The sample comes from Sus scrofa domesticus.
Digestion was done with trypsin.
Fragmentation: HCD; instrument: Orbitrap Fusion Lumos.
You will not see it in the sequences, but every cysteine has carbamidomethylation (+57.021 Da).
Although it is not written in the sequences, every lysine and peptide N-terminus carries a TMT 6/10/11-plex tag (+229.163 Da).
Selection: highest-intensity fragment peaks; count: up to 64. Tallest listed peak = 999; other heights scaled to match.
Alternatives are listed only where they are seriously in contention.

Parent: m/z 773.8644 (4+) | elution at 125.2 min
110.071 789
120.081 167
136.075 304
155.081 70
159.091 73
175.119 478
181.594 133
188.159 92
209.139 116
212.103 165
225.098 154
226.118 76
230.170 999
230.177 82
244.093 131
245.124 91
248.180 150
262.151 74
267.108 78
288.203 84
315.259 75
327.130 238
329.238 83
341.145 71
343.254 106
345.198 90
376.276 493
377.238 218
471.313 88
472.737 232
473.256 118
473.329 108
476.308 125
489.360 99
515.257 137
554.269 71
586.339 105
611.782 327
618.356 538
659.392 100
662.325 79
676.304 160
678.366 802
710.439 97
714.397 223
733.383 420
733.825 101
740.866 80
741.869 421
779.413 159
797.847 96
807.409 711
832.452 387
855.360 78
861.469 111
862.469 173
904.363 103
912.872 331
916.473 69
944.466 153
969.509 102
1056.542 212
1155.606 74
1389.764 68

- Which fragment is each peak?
  175.119 y(1) +R | 262.151 y(2) +S | 618.356 y(6) | 733.383 y(7) +D | 832.452 y(8) +V | 969.509 y(9) +H | 1056.542 y(10) +S | 1155.606 y(11) +V | 377.238 b(1) +F | 476.308 b(2) +V | 678.366 b(4) +SD | 807.409 b(5) +E | 944.466 b(6) +H | 472.737 b(6)^2 | 554.269 b(7)^2 +Y | 611.782 b(8)^2 +D | 676.304 b(9)^2 +E | 797.847 b(11)^2 +NE | 855.360 b(12)^2 +D | 912.872 b(13)^2 +D | 245.124 y(2)-17 | 740.866 y(14)-18^2 | 904.363 b(13)-17^2 | 779.413 a(5) | 916.473 a(6) | 225.098 int(SH) | 244.093 int(EN) | 267.108 int(EH) | 110.071 Imm-H | 120.081 Imm-F | 136.075 Imm-Y | 230.170 tag ion

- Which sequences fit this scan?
  FVSDEHYDENEDDLVSHVDGSVISR (confidence 99%)

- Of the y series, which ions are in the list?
  y1, y2, y6, y7, y8, y9, y10 and y11.